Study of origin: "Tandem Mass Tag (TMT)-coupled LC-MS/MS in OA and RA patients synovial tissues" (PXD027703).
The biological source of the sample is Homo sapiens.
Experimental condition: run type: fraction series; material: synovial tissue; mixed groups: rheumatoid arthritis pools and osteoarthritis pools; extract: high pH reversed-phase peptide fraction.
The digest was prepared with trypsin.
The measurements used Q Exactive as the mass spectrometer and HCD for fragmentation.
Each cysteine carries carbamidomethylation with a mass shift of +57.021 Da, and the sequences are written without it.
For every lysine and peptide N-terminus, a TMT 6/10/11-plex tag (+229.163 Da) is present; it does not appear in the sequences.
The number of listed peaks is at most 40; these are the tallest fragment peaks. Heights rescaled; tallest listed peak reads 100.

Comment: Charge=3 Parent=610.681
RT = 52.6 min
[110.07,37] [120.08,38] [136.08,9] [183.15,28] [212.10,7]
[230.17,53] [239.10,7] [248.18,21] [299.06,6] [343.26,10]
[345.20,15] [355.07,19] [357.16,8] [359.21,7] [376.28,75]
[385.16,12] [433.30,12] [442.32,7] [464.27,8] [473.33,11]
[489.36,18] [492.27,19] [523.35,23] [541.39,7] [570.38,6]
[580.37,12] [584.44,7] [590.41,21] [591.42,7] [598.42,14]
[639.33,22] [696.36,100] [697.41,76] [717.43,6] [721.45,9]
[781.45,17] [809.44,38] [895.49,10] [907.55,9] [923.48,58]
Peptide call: DFFGINPISSFK
Probability correct: 99%
Alternative assignments: none close
Modifications: only the fixed ones; Chemical formula: C82[13C]8H134N16[15N]2O22; Calculated monoisotopic mass: 1829.0129 Da; Protein match: Sarcalumenin (SRL, Q86TD4); Protein positions: 403-414; Taxon: Homo sapiens; Observed mass: 1829.021 Da
Labelled peaks:
- 376.28: y1
- 523.35: y2
- 697.41: y4
- 907.55: y6
- 345.20: b1
- 492.27: b2
- 639.33: b3
- 696.36: b4
- 809.44: b5
- 923.48: b6
- 464.27: a2
- 781.45: a5
- 895.49: a6
- 212.10: internal NP
- 120.08: F immonium
- 230.17: cleaved tag